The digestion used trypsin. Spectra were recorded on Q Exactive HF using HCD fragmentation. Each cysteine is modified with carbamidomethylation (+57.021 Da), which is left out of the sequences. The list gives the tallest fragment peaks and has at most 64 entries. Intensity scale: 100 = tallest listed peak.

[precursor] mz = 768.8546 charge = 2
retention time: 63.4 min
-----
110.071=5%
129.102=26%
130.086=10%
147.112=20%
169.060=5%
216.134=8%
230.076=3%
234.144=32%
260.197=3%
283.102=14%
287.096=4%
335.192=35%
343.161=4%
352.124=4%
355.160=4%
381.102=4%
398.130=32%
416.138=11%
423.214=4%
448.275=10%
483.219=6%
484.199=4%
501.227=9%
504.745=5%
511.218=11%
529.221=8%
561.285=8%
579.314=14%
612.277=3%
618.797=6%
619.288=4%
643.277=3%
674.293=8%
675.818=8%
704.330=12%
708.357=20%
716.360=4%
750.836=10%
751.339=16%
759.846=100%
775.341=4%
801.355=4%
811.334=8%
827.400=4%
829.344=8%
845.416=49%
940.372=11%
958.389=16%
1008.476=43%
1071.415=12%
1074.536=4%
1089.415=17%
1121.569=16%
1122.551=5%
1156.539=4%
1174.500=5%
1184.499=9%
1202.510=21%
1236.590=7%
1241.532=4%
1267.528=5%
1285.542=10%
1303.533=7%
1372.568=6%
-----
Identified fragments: y_1 at 147.112, y_2 at 234.144, y_3 at 335.192, y_4 at 448.275, y_5 at 579.314, y_6 at 708.357, y_7 at 845.416, y_7(2+) at 423.214, y_8 at 1008.476, y_8(2+) at 504.745, y_9 at 1121.569, y_9(2+) at 561.285, y_10 at 1236.590, y_10(2+) at 618.797, y_11(2+) at 675.818, y_12(2+) at 704.330, b_4 at 416.138, b_5 at 529.221, b_7 at 829.344, b_8 at 958.389, b_10 at 1202.510, y_1-H2O at 129.102, y_1-NH3 at 130.086, y_2-H2O at 216.134, y_7-H2O at 827.400, b_2-H2O at 169.060, b_3-H2O at 283.102, b_4-H2O at 398.130, b_5-H2O at 511.218, b_7-H2O at 811.334, b_8-H2O at 940.372, b_9-H2O at 1071.415, b_10-H2O at 1184.499, b_11-H2O at 1285.542, b_11-H2O(2+) at 643.277, b_12-H2O at 1372.568, a_5 at 501.227, a_7 at 801.355, precursor-H2O(2+) at 759.846, int ND at 230.076, int GND at 287.096, int NDL at 343.161, immonium H at 110.071
Putative peptide: EGNDLYHEMITSK (0.99)
Modified residues: none; Molecular formula: C65H101N17O24S; Calculated monoisotopic mass: 1535.6926 Da; Precursor mass error: +1.3 ppm; Cleavages seen: 12 of 12; Order not fixed by the main ion series: none